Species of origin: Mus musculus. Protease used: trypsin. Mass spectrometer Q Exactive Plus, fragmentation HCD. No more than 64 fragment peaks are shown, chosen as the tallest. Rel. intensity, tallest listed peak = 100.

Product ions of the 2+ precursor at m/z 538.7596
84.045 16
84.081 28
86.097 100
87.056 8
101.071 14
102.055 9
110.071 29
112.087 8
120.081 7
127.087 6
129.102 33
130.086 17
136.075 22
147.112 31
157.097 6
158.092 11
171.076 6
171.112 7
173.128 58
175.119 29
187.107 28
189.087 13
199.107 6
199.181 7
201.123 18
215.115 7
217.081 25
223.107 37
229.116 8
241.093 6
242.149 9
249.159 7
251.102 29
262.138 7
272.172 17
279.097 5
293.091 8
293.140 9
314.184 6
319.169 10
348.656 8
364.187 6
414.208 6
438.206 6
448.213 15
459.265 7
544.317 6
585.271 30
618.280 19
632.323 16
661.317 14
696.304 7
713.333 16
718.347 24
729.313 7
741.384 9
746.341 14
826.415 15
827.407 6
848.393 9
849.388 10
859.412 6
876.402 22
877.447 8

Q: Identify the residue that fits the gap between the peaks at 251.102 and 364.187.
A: The residue matching the gap of 113.085 is leucine or isoleucine (L/I), residue mass 113.084.

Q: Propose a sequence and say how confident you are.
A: SYLQHESGR
Conf.: 99%
Not ruled out: n/a

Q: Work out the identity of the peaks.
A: 84.045 imm. E-18; 86.097 imm. L/I; 101.071 imm. Q; 102.055 imm. E; 110.071 imm. H; 112.087 imm. R-17; 136.075 imm. Y; 158.092 y1-17; 175.119 y1; 215.115 y2-17; 223.107 a2; 251.102 b2; 293.140 y5^2+; 319.169 y3; 348.656 y6-17^2+; 364.187 b3; 448.213 y4; 585.271 y5; 696.304 y6-17; 713.333 y6; 826.415 y7

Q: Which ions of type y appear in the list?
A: y1, y3, y4, y5, y6 and y7.